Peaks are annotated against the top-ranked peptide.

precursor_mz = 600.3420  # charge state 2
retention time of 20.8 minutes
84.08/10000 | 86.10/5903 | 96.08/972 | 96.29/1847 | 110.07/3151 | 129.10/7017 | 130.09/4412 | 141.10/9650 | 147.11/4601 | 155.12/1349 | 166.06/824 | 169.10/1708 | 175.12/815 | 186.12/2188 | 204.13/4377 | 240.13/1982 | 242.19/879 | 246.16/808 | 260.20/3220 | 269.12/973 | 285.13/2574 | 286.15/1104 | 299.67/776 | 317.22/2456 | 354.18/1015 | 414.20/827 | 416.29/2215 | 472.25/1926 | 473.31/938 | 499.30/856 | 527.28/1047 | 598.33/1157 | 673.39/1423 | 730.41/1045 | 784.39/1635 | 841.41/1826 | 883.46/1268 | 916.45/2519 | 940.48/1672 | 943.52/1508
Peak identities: [(147.11, "y1 +K"), (260.20, "y2 +I"), (416.29, "y4 +GV"), (673.39, "y7 +AAD"), (943.52, "y10 +GNV"), (186.12, "b1 +(cam)-K"), (598.33, "b6"), (299.67, "b6++"), (784.39, "b8 +AD"), (841.41, "b9 +G"), (940.48, "b10 +V"), (129.10, "y1-H2O"), (130.09, "y1-NH3"), (242.19, "y2-H2O"), (240.13, "b2-NH3"), (84.08, "imm(K-NH3)"), (86.10, "imm(L/I)")]
Sequences that fit:
1. (cam)-KAGNVAADGVIK: possible, 45%
2. K(cam)AGNVAADGVIK: possible, 40%
Protein: Elongation factor Ts (tsf, P0A6P3); Protein positions: 52-63; Species: Escherichia coli; Observed mass: 1198.669 Da

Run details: Organism: Escherichia coli. Digestion: trypsin. The instrument was Q Exactive, and the fragmentation method was HCD.